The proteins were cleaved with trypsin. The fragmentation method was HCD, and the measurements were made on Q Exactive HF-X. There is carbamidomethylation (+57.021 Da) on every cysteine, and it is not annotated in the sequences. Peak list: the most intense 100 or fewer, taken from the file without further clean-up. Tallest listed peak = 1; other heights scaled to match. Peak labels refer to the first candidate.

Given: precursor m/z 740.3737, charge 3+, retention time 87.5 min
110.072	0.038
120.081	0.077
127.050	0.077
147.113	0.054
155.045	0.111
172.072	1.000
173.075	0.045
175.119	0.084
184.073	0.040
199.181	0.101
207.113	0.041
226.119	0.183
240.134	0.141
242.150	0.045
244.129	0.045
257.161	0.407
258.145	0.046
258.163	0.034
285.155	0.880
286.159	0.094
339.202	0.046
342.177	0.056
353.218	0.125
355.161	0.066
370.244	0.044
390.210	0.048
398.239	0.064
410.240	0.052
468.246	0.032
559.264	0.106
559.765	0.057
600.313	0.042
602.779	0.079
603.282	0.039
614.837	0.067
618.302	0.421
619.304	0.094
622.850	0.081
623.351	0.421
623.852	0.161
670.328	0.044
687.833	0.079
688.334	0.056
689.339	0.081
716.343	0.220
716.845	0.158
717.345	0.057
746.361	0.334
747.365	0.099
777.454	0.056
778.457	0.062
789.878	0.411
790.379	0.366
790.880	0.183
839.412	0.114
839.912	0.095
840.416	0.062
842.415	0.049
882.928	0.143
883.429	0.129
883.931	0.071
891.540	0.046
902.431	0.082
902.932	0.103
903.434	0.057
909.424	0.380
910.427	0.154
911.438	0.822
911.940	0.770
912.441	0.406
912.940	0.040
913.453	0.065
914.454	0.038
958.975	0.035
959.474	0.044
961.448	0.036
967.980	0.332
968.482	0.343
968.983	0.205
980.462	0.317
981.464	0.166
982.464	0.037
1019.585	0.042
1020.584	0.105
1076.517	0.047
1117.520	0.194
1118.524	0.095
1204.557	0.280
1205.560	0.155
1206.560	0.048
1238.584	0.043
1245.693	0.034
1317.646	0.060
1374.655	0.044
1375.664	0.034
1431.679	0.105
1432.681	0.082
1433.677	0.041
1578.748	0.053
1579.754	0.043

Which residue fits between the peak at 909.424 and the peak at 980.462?
The two peaks differ by 71.038; this matches alanine (A), residue mass 71.037.

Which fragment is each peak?
y1 175.12 | y3 390.21 | y5 618.30 | y6 689.34 | y7 746.36 | y8 909.42 | y9 980.46 | y10 1117.52 | y10^2 559.26 | y11 1204.56 | y11^2 602.78 | y12 1317.65 | y13 1374.66 | y13^2 687.83 | y14 1431.68 | y14^2 716.34 | y15 1578.75 | y15^2 789.88 | y16^2 839.41 | y17^2 882.93 | y18^2 911.44 | y19^2 967.98 | b2 172.07 | b3 285.16 | b4 398.24 | y18-H2O^2 902.43 | y18-NH3^2 902.93 | y19-H2O^2 958.98 | b2-NH3 155.05 | b7-H2O 623.35 | a3 257.16 | a4 370.24 | int. GAP 226.12 | int. IGS-H2O 240.13 | int. GSV 244.13 | int. IGS 258.15 | immonium H 110.07 | immonium F 120.08 | b2 iso1 173.08 | a3 iso1 258.16 | b3 iso1 286.16 | y10^2 iso1 559.77 | y11^2 iso1 603.28 | y5 iso1 619.30 | y13^2 iso1 688.33 | y14^2 iso1 716.85 | y14^2 iso2 717.35 | y7 iso1 747.37 | y15^2 iso1 790.38 | y15^2 iso2 790.88 | y16^2 iso1 839.91 | y16^2 iso2 840.42 | y17^2 iso1 883.43 | y17^2 iso2 883.93 | y18-NH3^2 iso1 903.43 | y8 iso1 910.43 | y18^2 iso1 911.94 | y18^2 iso2 912.44 | y18^2 iso3 912.94 | y19-H2O^2 iso1 959.47 | y19^2 iso1 968.48 | y19^2 iso2 968.98 | y9 iso1 981.46 | y9 iso2 982.46 | y10 iso1 1118.52 | y11 iso1 1205.56 | y11 iso2 1206.56 | y13 iso1 1375.66 | y14 iso1 1432.68 | y14 iso2 1433.68 | y15 iso1 1579.75

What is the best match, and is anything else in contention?
#1 GNIIGSVFGGLSHAYGAPMTNR	secure

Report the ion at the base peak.
The annotation at m/z 172.072 is b2, which stands for the first 2 residues (GN), charge 1+.

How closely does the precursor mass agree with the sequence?
The m/z should be 740.3724 in theory, so the error is +1.8 ppm.

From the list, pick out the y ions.
y1, y3, y5, y6, y7, y8, y9, y10, y11, y12, y13, y14, y15, y16, y17, y18 and y19.